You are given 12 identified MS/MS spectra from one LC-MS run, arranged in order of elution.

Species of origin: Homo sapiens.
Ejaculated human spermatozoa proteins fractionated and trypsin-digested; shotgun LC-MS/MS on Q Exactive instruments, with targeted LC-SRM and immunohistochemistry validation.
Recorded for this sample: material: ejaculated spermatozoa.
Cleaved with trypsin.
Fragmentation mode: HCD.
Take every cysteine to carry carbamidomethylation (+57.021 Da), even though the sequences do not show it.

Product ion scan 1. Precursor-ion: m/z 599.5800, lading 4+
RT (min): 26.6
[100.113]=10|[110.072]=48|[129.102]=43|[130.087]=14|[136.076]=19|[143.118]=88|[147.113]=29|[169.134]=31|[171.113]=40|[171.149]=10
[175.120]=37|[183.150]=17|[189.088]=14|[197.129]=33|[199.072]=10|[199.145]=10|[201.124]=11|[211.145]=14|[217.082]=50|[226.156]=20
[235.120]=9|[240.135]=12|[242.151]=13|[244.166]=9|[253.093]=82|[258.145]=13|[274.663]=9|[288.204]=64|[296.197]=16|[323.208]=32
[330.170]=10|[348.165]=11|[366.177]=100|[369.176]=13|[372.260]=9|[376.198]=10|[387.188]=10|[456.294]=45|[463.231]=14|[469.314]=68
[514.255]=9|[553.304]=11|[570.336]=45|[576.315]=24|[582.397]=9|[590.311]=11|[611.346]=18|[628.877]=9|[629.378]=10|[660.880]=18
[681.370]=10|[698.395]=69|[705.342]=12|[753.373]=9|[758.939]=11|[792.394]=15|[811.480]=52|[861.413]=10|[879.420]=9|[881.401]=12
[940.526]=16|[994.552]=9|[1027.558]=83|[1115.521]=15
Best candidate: DHIPITDSPVVVQQHM[Oxidation]LPPKK (prob. 90%)
Precursor error: +7.5 ppm | Neutral mass: 2394.291 Da
Labelled peaks:
110.072	imm H
129.102	y1-H2O
130.087	y1-NH3
147.113	y1
253.093	b2
296.197	internal-PVV
323.208	internal-PPK
348.165	b3-H2O
366.177	b3
372.260	y3
463.231	b4
469.314	y4
514.255	internal-PITDS
576.315	b5
582.397	y5
611.346	y10++
628.877	y11-CH4SO++
629.378	y11-CH4SO++ isotope
660.880	y11++
758.939	y13++
792.394	b7
861.413	b8-H2O
879.420	b8
994.552	y8

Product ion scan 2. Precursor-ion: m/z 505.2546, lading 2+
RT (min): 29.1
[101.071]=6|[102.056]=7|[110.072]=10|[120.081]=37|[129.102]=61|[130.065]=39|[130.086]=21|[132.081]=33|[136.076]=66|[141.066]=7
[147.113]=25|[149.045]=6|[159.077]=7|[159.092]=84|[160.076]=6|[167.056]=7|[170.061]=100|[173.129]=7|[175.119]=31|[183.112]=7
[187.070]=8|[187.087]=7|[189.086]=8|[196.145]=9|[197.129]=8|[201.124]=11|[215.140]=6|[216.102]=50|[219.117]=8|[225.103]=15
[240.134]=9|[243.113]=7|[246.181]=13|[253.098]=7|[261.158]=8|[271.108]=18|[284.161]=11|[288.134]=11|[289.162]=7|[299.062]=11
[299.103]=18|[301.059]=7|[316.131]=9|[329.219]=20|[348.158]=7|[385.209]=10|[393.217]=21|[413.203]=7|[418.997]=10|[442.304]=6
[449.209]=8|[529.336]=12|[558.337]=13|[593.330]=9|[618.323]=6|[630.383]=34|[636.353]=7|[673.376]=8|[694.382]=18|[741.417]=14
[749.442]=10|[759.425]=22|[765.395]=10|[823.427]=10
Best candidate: WETSIM[Oxidation]VK (prob. 99%)
Precursor error: -0.4 ppm | Neutral mass: 1008.495 Da
Labelled peaks:
102.056	imm E
129.102	y1-H2O
130.086	y1-NH3
147.113	y1
159.092	imm W
246.181	y2
288.134	a2
316.131	b2
329.219	y3-CH4SO
348.158	internal-SIM[Oxidation]
393.217	y3
442.304	y4-CH4SO
449.209	internal-TSIM[Oxidation]
529.336	y5-CH4SO
593.330	y5
630.383	y6-CH4SO
694.382	y6
759.425	y7-CH4SO
823.427	y7

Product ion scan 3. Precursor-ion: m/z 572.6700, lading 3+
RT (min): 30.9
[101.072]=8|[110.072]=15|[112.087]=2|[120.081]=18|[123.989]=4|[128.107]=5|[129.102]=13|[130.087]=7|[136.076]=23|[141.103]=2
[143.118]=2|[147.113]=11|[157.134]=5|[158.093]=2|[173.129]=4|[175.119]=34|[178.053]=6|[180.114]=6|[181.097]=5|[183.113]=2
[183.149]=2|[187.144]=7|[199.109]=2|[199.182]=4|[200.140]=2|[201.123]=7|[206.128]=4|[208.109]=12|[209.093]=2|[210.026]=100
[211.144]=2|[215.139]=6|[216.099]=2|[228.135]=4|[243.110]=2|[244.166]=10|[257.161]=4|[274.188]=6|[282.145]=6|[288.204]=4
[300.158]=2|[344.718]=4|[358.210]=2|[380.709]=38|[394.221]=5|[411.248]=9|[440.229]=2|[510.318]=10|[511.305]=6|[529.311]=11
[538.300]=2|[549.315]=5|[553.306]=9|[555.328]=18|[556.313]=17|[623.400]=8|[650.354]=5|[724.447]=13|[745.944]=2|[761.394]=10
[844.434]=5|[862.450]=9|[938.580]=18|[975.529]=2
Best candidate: QPLARPN[Deamidated]TLTLVHVR (prob. 99%)
Precursor error: +2.3 ppm | Neutral mass: 1714.988 Da
Labelled peaks:
101.072	a1
110.072	imm H
112.087	imm R-NH3
158.093	y1-NH3
175.119	y1
206.128	y3++
208.109	b2-H2O
209.093	b2-NH3
257.161	y2-NH3
274.188	y2
380.709	b7-H2O++
394.221	y3-NH3
411.248	y3
440.229	internal-ARPN[Deamidated]
510.318	y4
538.300	b10-H2O++
549.315	b5-NH3
623.400	y5
724.447	y6
745.944	y13++
761.394	b7-NH3
862.450	b8-NH3
938.580	y8
975.529	b9-NH3

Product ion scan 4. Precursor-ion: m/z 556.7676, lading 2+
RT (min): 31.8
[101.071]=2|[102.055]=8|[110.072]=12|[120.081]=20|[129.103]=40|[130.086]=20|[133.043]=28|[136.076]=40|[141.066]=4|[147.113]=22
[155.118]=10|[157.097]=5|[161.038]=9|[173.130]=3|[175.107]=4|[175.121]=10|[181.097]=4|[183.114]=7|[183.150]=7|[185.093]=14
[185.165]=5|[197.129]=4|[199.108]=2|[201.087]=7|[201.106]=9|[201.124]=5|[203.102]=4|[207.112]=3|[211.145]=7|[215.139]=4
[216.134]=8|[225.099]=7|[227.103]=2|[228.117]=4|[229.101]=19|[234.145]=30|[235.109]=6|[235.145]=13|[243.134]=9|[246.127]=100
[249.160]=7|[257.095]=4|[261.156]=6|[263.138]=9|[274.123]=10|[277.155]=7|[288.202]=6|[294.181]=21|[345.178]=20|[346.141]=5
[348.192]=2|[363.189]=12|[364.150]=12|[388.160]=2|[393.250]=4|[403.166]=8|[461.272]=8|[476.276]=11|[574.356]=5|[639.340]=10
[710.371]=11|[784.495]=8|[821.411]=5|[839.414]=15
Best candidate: CLEAYLESK (prob. 99%)
Precursor error: -1.2 ppm | Neutral mass: 1111.521 Da
Labelled peaks:
102.055	imm E
129.103	y1-H2O
130.086	y1-NH3
133.043	a1
136.076	imm Y
147.113	y1
201.087	internal-EA
207.112	internal-AY-CO
215.139	internal-LE-CO
216.134	y2-H2O
234.145	y2
235.109	internal-AY
243.134	internal-LE
246.127	a2
249.160	internal-YL-CO
274.123	b2
277.155	internal-YL
345.178	y3-H2O
346.141	internal-EAY-H2O
348.192	internal-AYL
363.189	y3
364.150	internal-EAY
403.166	b3
476.276	y4
639.340	y5
710.371	y6
821.411	y7-H2O
839.414	y7

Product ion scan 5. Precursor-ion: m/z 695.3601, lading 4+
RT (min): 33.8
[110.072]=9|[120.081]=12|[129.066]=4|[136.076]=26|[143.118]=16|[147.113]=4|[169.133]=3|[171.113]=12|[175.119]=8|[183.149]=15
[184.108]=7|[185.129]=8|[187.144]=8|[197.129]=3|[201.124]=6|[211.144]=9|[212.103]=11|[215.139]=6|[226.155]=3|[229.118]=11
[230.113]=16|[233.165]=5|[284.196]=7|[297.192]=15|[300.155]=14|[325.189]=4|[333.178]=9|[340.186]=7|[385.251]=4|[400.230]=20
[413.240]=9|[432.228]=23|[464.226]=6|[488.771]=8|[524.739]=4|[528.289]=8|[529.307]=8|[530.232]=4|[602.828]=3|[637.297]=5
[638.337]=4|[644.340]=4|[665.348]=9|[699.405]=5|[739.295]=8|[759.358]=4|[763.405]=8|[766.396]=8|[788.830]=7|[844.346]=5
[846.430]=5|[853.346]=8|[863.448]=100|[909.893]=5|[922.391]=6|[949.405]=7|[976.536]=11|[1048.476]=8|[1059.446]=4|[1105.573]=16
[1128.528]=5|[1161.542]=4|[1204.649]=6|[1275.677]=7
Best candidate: AGTLSTTGHSTNYVIAVEIPTHQPQR (prob. 99%)
Precursor error: +0.6 ppm | Neutral mass: 2777.411 Da
Labelled peaks:
110.072	imm H
129.066	b2
136.076	imm Y
143.118	internal-AV-CO
171.113	internal-AV
175.119	y1
183.149	internal-IP-CO
185.129	internal-IA
187.144	internal-TL-CO
197.129	internal-TL-H2O
201.124	internal-LS
211.144	internal-IP
212.103	b3-H2O
215.139	internal-TL
229.118	internal-VE
230.113	b3
284.196	internal-VIA
300.155	internal-AVE
325.189	b4-H2O
333.178	y5++
340.186	internal-EIP
400.230	y3
413.240	internal-IAVE
432.228	y7++
464.226	internal-PTHQ
488.771	y8++
528.289	y4
602.828	y10++
637.297	b13-H2O++
665.348	y5
766.396	y6
863.448	y7
976.536	y8
1105.573	y9
1128.528	b12
1204.649	y10
1275.677	y11

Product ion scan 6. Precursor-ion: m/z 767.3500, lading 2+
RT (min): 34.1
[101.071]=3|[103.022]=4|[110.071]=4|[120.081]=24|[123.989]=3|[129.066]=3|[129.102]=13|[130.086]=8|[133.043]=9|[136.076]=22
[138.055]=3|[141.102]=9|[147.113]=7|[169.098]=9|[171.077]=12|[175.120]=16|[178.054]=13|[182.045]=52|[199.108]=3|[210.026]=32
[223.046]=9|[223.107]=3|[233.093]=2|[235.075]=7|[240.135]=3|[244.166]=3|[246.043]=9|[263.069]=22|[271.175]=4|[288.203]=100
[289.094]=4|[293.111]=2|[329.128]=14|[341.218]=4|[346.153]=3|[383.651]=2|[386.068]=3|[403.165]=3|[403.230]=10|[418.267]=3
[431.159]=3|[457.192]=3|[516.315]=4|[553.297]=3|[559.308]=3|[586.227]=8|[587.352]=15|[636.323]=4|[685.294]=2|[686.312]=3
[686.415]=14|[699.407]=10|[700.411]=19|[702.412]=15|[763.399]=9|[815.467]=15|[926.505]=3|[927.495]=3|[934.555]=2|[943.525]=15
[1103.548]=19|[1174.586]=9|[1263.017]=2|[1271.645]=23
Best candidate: DM[Oxidation]PACQEVALDIR (prob. 90%)
Precursor error: -7.1 ppm | Neutral mass: 1532.685 Da
Labelled peaks:
101.071	imm Q
133.043	imm C(cam)
141.102	internal-PA-CO
169.098	internal-PA
175.120	y1
235.075	a2
263.069	b2
271.175	y2-NH3
288.203	y2
289.094	internal-CQ
329.128	internal-PAC
403.165	a4
403.230	y3
431.159	b4
516.315	y4
586.227	internal-PACQE
587.352	y5
636.323	y11++
685.294	internal-PACQEV
686.415	y6
815.467	y7
926.505	y8-NH3
943.525	y8
1103.548	y9
1174.586	y10
1271.645	y11

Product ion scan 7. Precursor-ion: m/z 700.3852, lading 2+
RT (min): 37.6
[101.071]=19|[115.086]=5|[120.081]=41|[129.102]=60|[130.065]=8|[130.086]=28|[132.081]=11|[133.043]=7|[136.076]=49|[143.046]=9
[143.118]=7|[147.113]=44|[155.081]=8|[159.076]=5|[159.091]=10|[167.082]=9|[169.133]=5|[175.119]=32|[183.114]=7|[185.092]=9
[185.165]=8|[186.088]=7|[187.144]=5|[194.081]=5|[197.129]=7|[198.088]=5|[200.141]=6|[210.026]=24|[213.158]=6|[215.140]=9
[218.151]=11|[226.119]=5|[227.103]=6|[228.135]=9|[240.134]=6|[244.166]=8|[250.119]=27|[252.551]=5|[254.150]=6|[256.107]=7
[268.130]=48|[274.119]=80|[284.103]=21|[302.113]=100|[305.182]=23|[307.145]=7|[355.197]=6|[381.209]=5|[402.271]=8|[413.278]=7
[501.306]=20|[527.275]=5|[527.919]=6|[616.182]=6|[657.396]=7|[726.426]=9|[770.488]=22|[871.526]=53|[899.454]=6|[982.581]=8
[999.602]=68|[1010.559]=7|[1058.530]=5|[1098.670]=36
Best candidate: N[Deamidated]WVQTLRPVSAK (prob. 99%)
Precursor error: -4.4 ppm | Neutral mass: 1398.756 Da
Labelled peaks:
101.071	imm Q
129.102	y1-H2O
130.086	y1-NH3
147.113	y1
159.076	internal-SA
159.091	imm W
169.133	internal-PV-CO
187.144	internal-TL-CO
197.129	internal-PV
200.141	y2-H2O
215.140	internal-TL
218.151	y2
228.135	internal-VQ
274.119	a2
284.103	b2-H2O
302.113	b2
305.182	y3
355.197	internal-PVSA
501.306	y5
657.396	y6
770.488	y7
871.526	y8
982.581	y9-NH3
999.602	y9
1098.670	y10

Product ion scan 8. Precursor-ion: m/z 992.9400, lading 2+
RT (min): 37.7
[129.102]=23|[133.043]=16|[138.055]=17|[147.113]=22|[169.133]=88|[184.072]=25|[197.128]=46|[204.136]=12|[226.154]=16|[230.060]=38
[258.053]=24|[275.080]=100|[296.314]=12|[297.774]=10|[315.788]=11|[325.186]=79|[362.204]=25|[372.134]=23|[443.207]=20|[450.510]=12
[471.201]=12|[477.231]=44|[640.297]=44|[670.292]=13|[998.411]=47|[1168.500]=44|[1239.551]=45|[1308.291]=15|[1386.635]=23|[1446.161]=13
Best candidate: CNPVQFAGINEDYDGTGK (prob. 99%)
Precursor error: +1.1 ppm | Neutral mass: 1983.865 Da
Labelled peaks:
129.102	y1-H2O
133.043	a1
147.113	y1
169.133	internal-PV-CO
197.128	internal-PV
204.136	y2
258.053	b2-NH3
275.080	b2
325.186	internal-PVQ
362.204	y4
372.134	b3
443.207	a4
471.201	b4
477.231	y5
640.297	y6
998.411	y9
1168.500	y11
1239.551	y12
1386.635	y13

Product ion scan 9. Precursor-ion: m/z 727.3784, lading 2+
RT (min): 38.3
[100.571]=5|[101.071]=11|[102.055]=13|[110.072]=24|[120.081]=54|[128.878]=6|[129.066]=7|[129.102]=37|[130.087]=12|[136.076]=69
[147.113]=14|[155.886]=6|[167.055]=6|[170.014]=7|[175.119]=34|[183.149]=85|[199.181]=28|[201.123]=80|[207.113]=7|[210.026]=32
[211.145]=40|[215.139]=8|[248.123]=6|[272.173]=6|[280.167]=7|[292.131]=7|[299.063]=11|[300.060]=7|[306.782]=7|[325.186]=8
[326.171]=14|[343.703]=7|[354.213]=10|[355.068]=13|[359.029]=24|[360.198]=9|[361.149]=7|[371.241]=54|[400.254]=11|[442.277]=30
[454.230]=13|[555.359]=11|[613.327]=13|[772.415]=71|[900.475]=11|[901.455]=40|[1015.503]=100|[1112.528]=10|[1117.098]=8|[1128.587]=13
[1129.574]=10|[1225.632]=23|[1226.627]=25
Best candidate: DIPLNQ[Deamidated]GCLAPVR (prob. 85%) / DIPLN[Deamidated]QGCLAPVR (prob. 15%)
Precursor error: +1.9 ppm | Neutral mass: 1452.742 Da
Labelled peaks (first sequence):
175.119	y1
183.149	internal-IP-CO
201.123	a2
211.145	internal-IP
325.186	internal-PLN
326.171	b3
354.213	y3-NH3
371.241	y3
442.277	y4
454.230	internal-PLNQ[Deamidated]
555.359	y5
613.327	y11++
772.415	y7
901.455	y8
1015.503	y9
1128.587	y10
1225.632	y11
1226.627	y11 isotope

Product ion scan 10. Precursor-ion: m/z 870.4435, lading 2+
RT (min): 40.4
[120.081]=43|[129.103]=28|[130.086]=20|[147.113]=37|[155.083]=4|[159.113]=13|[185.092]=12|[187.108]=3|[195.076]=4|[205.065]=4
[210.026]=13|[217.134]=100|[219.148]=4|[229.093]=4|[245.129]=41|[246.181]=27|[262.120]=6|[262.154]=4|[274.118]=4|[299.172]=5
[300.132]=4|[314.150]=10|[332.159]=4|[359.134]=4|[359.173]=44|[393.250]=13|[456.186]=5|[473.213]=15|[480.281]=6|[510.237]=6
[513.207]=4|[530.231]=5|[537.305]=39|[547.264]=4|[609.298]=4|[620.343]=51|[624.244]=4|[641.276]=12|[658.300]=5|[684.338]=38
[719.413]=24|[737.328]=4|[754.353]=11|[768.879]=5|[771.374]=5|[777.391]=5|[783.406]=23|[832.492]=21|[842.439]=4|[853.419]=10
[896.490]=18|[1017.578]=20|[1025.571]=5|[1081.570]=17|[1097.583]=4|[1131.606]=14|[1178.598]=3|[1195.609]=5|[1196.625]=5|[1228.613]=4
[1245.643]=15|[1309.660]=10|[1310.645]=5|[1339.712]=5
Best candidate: VSPFNNGQLVM[Oxidation]GSFVK (prob. 99%)
Precursor error: +0.7 ppm | Neutral mass: 1738.872 Da
Labelled peaks:
120.081	imm F
129.103	y1-H2O
130.086	y1-NH3
147.113	y1
159.113	a2
187.108	b2
246.181	y2
299.172	internal-GQL
300.132	internal-NGQ
314.150	internal-SPF-H2O
332.159	internal-SPF
359.173	internal-PFN
393.250	y3
473.213	internal-PFNN
480.281	y4
537.305	y5
620.343	y6-CH4SO
684.338	y6
719.413	y7-CH4SO
768.879	y14-NH3++
777.391	y14++
783.406	y7
832.492	y8-CH4SO
896.490	y8
1017.578	y10-CH4SO
1081.570	y10
1195.609	y11
1309.660	y12

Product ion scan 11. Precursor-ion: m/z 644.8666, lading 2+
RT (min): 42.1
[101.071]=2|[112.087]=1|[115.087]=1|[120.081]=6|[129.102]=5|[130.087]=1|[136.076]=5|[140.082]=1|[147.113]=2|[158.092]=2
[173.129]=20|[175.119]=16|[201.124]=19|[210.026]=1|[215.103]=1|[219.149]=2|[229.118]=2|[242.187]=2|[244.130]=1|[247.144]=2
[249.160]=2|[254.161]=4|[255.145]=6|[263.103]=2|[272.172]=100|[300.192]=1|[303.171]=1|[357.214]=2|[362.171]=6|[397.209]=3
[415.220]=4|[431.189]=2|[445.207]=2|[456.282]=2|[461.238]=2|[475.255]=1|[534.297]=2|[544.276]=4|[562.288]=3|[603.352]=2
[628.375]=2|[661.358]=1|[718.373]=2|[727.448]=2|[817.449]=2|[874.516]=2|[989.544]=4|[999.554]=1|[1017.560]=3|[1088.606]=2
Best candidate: SIVDFVLKDPR (prob. 99%)
Precursor error: -0.0 ppm | Neutral mass: 1287.719 Da
Labelled peaks:
112.087	imm R-NH3
120.081	imm F
158.092	y1-NH3
173.129	a2
175.119	y1
201.124	b2
215.103	internal-VD
219.149	internal-FV-CO
242.187	internal-LK
244.130	internal-KD
247.144	internal-FV
254.161	y2-H2O
255.145	y2-NH3
263.103	internal-DF
272.172	y2
300.192	b3
357.214	internal-LKD
362.171	internal-VDF
397.209	b4-H2O
415.220	b4
456.282	internal-VLKD
461.238	internal-VDFV
475.255	internal-IVDF
534.297	a5
544.276	b5-H2O
562.288	b5
628.375	y5
661.358	b6
727.448	y6
874.516	y7
989.544	y8
999.554	b9-H2O
1017.560	b9
1088.606	y9

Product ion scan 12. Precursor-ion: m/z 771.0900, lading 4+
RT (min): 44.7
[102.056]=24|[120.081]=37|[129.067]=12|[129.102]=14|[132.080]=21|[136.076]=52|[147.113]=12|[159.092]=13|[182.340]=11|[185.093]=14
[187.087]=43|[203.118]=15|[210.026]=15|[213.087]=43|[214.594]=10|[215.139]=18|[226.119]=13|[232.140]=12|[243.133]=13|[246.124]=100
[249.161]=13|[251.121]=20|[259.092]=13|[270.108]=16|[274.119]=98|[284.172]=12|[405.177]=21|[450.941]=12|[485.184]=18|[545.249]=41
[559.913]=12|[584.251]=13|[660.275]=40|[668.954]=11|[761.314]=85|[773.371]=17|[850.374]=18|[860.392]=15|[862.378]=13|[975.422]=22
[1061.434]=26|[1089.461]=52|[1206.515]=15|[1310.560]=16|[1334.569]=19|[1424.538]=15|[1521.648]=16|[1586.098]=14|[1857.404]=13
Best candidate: SWFDKDAPEEEIIPDGYNDSLDTCHK (prob. 90%)
Precursor error: -1.2 ppm | Neutral mass: 3080.331 Da
Labelled peaks:
102.056	imm E
120.081	imm F
129.102	y1-H2O
136.076	imm Y
147.113	y1
159.092	imm W
185.093	internal-PD-CO
213.087	internal-PD
215.139	internal-EI-CO
243.133	internal-EI
246.124	a2
259.092	internal-EE
270.108	internal-PDG
274.119	b2
284.172	y2
545.249	y4
660.275	y5
761.314	y13++
773.371	y6
850.374	b7
860.392	y7
975.422	y8
1089.461	y9
1310.560	b23-H2O++
1334.569	b11
1521.648	y13